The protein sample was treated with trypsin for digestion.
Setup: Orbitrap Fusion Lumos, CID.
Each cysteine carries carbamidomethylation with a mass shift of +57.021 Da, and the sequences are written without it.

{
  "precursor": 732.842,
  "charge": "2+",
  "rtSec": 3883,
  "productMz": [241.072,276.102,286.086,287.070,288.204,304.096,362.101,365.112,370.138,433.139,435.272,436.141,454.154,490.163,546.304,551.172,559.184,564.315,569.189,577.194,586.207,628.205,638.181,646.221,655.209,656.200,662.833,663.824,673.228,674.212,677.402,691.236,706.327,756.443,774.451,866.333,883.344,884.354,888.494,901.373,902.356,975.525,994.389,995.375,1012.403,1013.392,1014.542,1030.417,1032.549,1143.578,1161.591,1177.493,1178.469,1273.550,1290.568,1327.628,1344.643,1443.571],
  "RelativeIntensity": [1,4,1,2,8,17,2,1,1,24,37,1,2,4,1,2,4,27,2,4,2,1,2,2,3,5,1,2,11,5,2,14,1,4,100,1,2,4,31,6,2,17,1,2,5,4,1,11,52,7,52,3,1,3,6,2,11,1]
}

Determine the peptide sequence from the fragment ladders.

Taking the precursor at m/z 732.842 with its charge of 2+, we get a neutral mass of 1463.669 Da.

y series | from C-terminus | start H2O + H+ (19.018):
y2 288.204: +269.186 = maybe L/I + R; order not shown
y3 435.272: +147.068 = F
y4 564.315: +129.043 = E
y5 677.402: +113.087 = L/I
y6 774.451: +97.049 = P
y7 888.494: +114.043 = N
y8 975.525: +87.031 = S
y9 1032.549: +57.024 = G
y10 1161.591: +129.042 = E
From the end of the y ladder to the whole peptide (MH+): 303.09 = a stretch of undetermined residues

b ions, from the N-terminus, starting at a proton (1.007):
b? 304.096: +303.089 = a stretch of undetermined residues
b? 433.139: +129.043 = E
b? 490.163: +57.024 = G
b? 577.194: +87.031 = S
b? 691.236: +114.042 = N
b? 901.373: +210.137 = maybe L/I + P; order not shown
b? 1030.417: +129.044 = E
b? 1177.493: +147.076 = F
b? 1290.568: +113.075 = L/I
Spacing between the final b ion and MH+ minus water: 156.10 = R

Partial sequence: (303.089 Da)EGSNPLEFLR. Each L may be isoleucine.

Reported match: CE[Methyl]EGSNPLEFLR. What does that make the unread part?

Gap 303.089 -> C[Carbamidomethyl]E[Methyl] (303.089)
Its calculated mass is 1463.671 Da, and the precursor gives 1463.669.

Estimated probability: 0.90
Marked peaks: {"a2": 276.102, "b2-H2O": 286.086, "y2": 288.204, "b2": 304.096, "b3": 433.139, "y3": 435.272, "b4": 490.163, "y4-H2O": 546.304, "b5-H2O": 559.184, "y4": 564.315, "b5": 577.194, "b6-H2O": 673.228, "b6-NH3": 674.212, "y5": 677.402, "b6": 691.236, "y6-H2O": 756.443, "y6": 774.451, "b8-NH3": 884.354, "y7": 888.494, "b8": 901.373, "y8": 975.525, "b9-H2O": 1012.403, "b9-NH3": 1013.392, "y9-H2O": 1014.542, "b9": 1030.417, "y9": 1032.549, "y10-H2O": 1143.578, "y10": 1161.591, "b10": 1177.493, "b11-NH3": 1273.550, "b11": 1290.568}